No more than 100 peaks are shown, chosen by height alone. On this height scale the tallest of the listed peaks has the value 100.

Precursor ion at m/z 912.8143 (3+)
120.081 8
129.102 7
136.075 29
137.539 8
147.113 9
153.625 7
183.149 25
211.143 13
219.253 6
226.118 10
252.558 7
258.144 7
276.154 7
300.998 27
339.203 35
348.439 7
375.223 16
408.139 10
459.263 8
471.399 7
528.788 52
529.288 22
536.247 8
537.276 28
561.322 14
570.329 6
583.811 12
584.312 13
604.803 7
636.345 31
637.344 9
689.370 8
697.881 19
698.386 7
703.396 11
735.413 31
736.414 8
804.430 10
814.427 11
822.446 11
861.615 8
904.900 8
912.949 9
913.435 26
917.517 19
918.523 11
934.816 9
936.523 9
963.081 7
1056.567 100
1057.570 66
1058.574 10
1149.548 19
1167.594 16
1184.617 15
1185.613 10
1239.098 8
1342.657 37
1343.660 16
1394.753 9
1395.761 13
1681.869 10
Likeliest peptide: THQAVVVSLYEDPIQPQQAASVVEK (confidence 99%)
Mods: none; Formula: C121H194N32O40; Neutral mass: 2735.421 Da; Order taken from the database: T1-V5, L9-D12, P13-I14, P16-Q18, S21-V22
Ions assigned: 147.113 (y1 +K), 276.154 (y2 +E), 375.223 (y3 +V), 561.322 (y5 +SV), 703.396 (y7 +AA), 1056.567 (y10 +PQQ), 528.788 (y10^2+), 1184.617 (y11 +Q), 1394.753 (y13 +PI), 697.881 (y13^2+), 537.276 (b5), 636.345 (b6 +V), 735.413 (b7 +V), 822.446 (b8 +S), 1342.657 (b12), 129.102 (y1-H2O), 258.144 (y2-H2O), 814.427 (y8-NH3), 1167.594 (y11-NH3), 583.811 (y11-H2O^2+), 689.370 (y13-NH3^2+), 804.430 (b8-H2O), 917.517 (b9-H2O), 459.263 (b9-H2O^2+), 183.149 (internal-PI-CO), 211.143 (internal-PI), 226.118 (internal-QP), 339.203 (internal-PIQ), 408.139 (internal-YED), 136.075 (imm. Y), 529.288 (y10^2+ isotope), 584.312 (y11-H2O^2+ isotope), 637.344 (b6 isotope), 698.386 (y13^2+ isotope), 736.414 (b7 isotope), 918.523 (b9-H2O isotope), 1057.570 (y10 isotope), 1058.574 (y10 2nd isotope), 1185.613 (y11 isotope), 1343.660 (b12 isotope), 1395.761 (y13 isotope)

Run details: The specimen is from Frankliniella sp. BIOUG14947-G11. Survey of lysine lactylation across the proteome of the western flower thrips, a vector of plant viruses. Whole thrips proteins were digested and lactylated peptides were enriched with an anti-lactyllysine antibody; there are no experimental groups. Whole thrips ground in liquid nitrogen, urea lysis, TCA precipitation, trypsin digestion, anti-L-lactyllysine antibody immunoaffinity enrichment; nanoLC reversed-phase C18, 60 min gradient, Orbitrap data-dependent MS/MS (HCD). The sample: material: whole insect; extract: anti-lactyllysine immunoaffinity enrichment. Proteins were cut into peptides with trypsin. Note that the data were acquired on Q Exactive HF with HCD fragmentation.